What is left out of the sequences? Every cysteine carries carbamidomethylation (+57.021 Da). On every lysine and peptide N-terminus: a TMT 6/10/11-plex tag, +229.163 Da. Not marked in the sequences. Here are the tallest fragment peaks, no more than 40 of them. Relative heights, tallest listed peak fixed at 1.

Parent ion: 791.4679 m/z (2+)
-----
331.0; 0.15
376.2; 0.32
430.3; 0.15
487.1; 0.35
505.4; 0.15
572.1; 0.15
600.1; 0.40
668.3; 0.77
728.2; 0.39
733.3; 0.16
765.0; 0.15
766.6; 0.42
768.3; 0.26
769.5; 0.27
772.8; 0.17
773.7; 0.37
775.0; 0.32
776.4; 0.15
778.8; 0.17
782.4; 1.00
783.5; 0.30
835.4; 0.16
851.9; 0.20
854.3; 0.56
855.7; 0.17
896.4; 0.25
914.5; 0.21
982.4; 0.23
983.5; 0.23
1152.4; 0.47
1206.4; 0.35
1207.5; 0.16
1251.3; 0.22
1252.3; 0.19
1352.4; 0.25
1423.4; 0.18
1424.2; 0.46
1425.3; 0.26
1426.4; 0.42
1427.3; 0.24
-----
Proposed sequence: TVGLQSVYEK - 99%
Molecular formula: C66[13C]8H122N14[15N]2O21; Calculated monoisotopic mass: 1580.9180 Da; Error: +2.1 ppm; Matched intensity: 54%; Stretches of unproven order: S6-V7, Y8-E9
Annotation:
* 331.0 = b1
* 376.2 = y1
* 430.3 = b2
* 487.1 = b3
* 572.1 = a4
* 600.1 = b4
* 668.3 = y3
* 728.2 = b5
* 782.4 = prec-H2O 2+
* 854.3 = y5
* 896.4 = b7-H2O
* 914.5 = b7
* 982.4 = y6
* 1152.4 = y8
* 1206.4 = b9
* 1207.5 = b9 13C
* 1251.3 = y9
* 1252.3 = y9 13C

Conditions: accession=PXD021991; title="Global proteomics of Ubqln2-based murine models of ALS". Organisms in this study: Homo sapiens and Mus musculus. The sample: material: hippocampus; tmt channels: Ubqln2 knockout and wild type littermates mixed; method: TMT10-plex SPS-MS3, Orbitrap Fusion; fraction: 11. The peptides come from proteins digested with trypsin. Ion dissociation was performed by CID. MS2 resolution: low (0.5 m/z tolerance).